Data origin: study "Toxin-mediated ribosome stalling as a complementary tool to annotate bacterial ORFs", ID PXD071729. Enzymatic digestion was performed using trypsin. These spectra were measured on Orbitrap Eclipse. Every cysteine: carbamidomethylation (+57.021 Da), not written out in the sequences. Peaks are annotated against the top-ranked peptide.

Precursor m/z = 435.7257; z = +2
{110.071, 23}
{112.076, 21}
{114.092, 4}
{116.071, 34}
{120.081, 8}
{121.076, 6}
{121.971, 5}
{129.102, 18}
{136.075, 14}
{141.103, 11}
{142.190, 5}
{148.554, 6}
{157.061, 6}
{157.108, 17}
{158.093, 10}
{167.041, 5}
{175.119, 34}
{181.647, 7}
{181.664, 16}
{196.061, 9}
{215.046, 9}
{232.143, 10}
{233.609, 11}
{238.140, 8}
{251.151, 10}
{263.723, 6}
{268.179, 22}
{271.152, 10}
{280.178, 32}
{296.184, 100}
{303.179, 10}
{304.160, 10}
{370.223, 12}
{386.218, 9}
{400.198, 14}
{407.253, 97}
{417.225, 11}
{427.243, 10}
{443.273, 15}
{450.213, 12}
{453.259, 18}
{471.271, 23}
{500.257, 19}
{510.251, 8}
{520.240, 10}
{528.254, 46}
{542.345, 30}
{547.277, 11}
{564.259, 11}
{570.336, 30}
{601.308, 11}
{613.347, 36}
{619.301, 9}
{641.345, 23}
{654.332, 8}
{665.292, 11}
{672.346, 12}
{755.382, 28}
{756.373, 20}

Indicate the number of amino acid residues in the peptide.
Peptide length = 7 residues.

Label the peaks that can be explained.
ion	m/z
b4	528.254
a5	613.347
y1	116.071
b6	755.382
b5	641.345
a4	500.257
b3	400.198
b2	271.152
b4-H2O	510.251

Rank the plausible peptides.
RNEQLNP - very strong
Looks chimeric with: RGGVTVATNM[+15.9949]AGR (3+, m/z 435.89): y1 175.119, y2 232.143, y3 303.179, b4 370.223, y4 450.213, b5 471.271, y5 564.259, b6 570.336